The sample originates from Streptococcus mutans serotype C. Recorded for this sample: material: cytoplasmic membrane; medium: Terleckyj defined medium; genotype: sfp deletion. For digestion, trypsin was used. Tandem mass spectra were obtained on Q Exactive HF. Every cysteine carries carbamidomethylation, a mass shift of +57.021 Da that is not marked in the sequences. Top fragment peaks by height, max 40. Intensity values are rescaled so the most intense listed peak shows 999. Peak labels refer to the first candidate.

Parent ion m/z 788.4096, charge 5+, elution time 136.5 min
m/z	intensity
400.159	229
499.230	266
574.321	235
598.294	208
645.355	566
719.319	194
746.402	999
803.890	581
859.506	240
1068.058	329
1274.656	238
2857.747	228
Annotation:
- y5, 574.32
- y6 +A, 645.36
- y7 +T, 746.40
- b3 +FDH, 400.16
- b4 +V, 499.23
- b5 +V, 598.29
- b14++, 803.89
Potential peptides:
#1 FDHVVLSELHVSDQVVNEAFDKIDKDVLTALENAK | 60%
#2 something unlisted | 40%
Neutral mass: 3937.012 Da